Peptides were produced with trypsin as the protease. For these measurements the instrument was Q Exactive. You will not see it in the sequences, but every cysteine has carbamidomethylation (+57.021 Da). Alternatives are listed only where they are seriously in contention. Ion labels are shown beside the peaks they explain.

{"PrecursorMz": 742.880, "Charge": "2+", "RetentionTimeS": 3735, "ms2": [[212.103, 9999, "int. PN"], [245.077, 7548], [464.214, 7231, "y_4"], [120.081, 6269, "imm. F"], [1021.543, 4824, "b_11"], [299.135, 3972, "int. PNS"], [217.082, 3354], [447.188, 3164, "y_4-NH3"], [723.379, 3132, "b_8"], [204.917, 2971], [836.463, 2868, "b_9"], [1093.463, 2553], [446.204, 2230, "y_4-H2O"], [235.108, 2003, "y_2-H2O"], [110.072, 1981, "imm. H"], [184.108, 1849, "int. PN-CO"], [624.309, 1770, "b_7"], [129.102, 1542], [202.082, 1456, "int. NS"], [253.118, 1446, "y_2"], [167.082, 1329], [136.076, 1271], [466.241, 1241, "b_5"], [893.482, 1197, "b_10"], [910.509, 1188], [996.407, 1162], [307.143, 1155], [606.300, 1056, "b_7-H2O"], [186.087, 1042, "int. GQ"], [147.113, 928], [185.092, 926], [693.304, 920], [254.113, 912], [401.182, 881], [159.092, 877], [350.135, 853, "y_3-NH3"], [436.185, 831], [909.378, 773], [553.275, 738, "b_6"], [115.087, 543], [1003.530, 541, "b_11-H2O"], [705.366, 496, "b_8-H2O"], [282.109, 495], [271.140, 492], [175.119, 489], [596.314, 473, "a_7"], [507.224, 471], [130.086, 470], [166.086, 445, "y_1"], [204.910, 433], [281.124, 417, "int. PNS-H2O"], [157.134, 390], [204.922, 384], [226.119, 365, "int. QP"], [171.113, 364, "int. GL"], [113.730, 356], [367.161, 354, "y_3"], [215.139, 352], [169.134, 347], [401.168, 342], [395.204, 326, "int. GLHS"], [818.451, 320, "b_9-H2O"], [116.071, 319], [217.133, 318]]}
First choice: GTGLHSAVLGQPNSF [very strong]
PTMs: none
Elemental formula: C65H101N19O21
Precursor neutral mass: 1483.745 Da
Peptide ends: one end was not made by the enzyme
Order not shown by the fragments: G1-H5